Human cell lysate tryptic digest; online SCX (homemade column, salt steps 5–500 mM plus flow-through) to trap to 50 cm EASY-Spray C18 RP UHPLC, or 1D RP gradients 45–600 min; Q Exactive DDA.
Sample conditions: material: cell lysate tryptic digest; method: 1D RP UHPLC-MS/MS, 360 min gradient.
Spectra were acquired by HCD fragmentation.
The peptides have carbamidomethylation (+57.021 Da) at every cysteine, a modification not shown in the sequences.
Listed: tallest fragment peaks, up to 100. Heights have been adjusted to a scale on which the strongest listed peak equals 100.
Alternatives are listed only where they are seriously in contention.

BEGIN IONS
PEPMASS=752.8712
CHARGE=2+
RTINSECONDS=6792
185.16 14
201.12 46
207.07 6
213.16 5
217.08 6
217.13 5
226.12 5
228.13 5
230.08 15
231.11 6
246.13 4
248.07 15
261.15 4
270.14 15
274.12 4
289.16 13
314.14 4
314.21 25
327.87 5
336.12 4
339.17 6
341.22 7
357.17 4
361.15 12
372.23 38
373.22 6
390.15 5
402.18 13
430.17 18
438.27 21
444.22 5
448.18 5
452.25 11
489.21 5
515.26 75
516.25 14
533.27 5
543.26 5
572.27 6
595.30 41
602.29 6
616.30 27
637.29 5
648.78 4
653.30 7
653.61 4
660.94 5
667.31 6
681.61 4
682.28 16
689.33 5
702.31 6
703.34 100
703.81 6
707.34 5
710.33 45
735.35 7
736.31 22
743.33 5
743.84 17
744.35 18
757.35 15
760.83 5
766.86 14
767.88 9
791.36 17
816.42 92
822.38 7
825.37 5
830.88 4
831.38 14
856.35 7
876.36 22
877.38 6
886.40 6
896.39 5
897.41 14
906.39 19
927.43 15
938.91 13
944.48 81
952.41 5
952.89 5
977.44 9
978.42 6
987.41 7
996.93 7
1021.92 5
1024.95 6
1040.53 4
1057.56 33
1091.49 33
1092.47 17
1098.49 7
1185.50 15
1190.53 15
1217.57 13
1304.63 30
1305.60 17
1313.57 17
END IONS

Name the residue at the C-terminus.
It is arginine (R).

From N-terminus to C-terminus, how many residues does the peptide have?
It contains 13 residues.

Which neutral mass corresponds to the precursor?
By the relation M = (m/z − 1.00728) × 2, M is 1503.728 Da.

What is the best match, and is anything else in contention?
SLSCLQLSTPENR (0.99)

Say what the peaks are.
289.16 y2; 515.26 y4; 616.30 y5; 703.34 y6; 816.42 y7; 944.48 y8; 1057.56 y9; 1217.57 y10; 1304.63 y11; 201.12 b2; 448.18 b4; 689.33 b6; 1040.53 y9-NH3; 270.14 b3-H2O; 430.17 b4-H2O; 543.26 b5-H2O; 744.35 precursor-NH3^2; 246.13 int CL-CO; 248.07 int SC; 274.12 int CL; 402.18 int CLQ; 489.21 int SCLQ

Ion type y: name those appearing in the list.
y2, y4, y5, y6, y7, y8, y9, y10 and y11.